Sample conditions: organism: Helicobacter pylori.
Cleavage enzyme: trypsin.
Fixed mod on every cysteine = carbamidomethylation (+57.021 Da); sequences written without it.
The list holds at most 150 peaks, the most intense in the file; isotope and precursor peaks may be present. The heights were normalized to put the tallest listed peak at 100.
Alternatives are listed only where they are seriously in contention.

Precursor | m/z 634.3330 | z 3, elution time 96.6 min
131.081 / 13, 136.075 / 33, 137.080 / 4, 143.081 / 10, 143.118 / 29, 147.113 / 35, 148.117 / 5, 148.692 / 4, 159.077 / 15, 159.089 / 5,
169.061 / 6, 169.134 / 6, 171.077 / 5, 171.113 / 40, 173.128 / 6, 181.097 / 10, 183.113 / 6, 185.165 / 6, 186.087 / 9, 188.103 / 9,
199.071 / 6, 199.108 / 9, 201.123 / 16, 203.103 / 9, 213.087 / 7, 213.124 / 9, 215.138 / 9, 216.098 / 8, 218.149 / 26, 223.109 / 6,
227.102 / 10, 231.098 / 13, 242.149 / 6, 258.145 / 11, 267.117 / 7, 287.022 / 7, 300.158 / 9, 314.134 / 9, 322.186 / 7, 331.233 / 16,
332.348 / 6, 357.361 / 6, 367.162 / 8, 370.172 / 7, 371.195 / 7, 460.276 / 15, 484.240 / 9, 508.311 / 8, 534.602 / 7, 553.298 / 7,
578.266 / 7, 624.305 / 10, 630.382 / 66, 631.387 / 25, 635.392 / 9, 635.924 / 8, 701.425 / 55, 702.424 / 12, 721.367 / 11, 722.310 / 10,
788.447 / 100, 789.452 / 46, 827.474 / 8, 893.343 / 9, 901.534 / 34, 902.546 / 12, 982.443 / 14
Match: LGSPESAQTELSAGIELAK
Estimated confidence: 0.99
Matched intensity: 69%
Backbone bonds with an ion: 11 of 18
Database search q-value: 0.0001
Protein's organism: Helicobacter pylori
Precursor neutral mass: 1899.977 Da
Assigned peaks:
ion	m/z
y1	147.113
y2	218.149
y3	331.233
y4	460.276
y6	630.382
y7	701.425
y8	788.447
y9	901.534
b2	171.113
b3	258.145
b5	484.240
y2-NH3	201.123
b10-H2O	982.443
a2	143.118
int. SA-CO	131.081
int. SA	159.077
int. PE-CO	199.108
int. TE-CO	203.103
int. TE-H2O	213.087
int. SAG	216.098
int. PE	227.102
int. TE	231.098
int. AGI	242.149
int. GIE	300.158
int. SPE	314.134
int. AGIE	371.195
y1 13C	148.117
y6 13C	631.387
y7 13C	702.424
y8 13C	789.452